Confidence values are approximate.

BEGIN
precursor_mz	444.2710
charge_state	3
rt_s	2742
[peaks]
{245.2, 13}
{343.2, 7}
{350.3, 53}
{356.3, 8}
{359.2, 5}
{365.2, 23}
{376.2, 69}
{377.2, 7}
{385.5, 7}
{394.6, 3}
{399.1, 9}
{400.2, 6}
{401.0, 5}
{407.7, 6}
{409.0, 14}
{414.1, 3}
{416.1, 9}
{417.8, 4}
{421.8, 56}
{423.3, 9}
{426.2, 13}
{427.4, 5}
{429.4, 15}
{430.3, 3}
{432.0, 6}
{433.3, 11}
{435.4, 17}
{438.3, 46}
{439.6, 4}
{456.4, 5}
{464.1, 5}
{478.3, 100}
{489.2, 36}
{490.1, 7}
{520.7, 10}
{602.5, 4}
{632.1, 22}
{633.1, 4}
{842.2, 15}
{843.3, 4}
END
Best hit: [TMT6plex]-DGETPLIK[TMT6plex]
Match probability: 99%
Modifications: a TMT 6/10/11-plex tag on the N-terminus and a TMT 6/10/11-plex tag on K8
Elemental formula: C54[13C]8H105N11[15N]2O18
Theoretical neutral mass: 1329.7910 Da
Mass error: +0.2 ppm
Explained intensity: 73%
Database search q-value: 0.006
Neutral mass: 1329.791 Da
What each peak is: 245.2 [y2++], 350.3 [y4++], 356.3 [b5-H2O++], 359.2 [y1-NH3+], 365.2 [b5++], 376.2 [y1+], 377.2 [y1+ isotope], 421.8 [b6++], 438.3 [prec-H2O+++], 478.3 [b7++], 489.2 [y2+], 490.1 [y2+ isotope], 602.5 [y3+], 632.1 [b4+], 633.1 [b4+ isotope], 842.2 [b6+], 843.3 [b6+ isotope]

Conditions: The sample analysed here came from Mus musculus. Digestion: trypsin. For these spectra the fragmentation method was CID. Expect fragment mass errors of up to 0.5 m/z.